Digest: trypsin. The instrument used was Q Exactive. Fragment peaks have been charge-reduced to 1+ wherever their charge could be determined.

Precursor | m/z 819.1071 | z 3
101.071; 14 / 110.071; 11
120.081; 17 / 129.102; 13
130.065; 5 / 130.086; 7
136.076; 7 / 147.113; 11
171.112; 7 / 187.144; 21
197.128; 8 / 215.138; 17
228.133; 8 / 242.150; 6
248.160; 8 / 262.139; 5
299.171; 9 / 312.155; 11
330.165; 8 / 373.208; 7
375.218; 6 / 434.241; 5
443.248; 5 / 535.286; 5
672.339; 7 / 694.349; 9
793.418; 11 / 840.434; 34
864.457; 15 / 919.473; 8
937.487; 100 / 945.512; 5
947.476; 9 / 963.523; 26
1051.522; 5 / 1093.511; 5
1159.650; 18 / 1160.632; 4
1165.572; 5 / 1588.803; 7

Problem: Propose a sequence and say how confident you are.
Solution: LTIDNHVAVLTLNNPPAHTWTK
Estimated confidence: high, 98%

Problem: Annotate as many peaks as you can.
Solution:
- 147.113: y1
- 248.160: y2
- 434.241: y3
- 535.286: y4
- 672.339: y5
- 840.434: y7
- 937.487: y8
- 1051.522: y9
- 1165.572: y10
- 215.138: b2
- 443.248: b4
- 694.349: b6
- 793.418: b7
- 864.457: b8
- 963.523: b9
- 129.102: y1-H2O
- 130.086: y1-NH3
- 919.473: y8-H2O
- 197.128: b2-H2O
- 945.512: b9-H2O
- 1159.650: b11-H2O
- 1160.632: b11-NH3
- 187.144: a2
- 171.112: internal VA
- 228.133: internal LN
- 312.155: internal TID-H2O
- 330.165: internal TID
- 110.071: immonium H

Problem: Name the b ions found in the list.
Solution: b2, b4, b6, b7, b8 and b9.

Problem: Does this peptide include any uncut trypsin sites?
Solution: Missed sites: 0.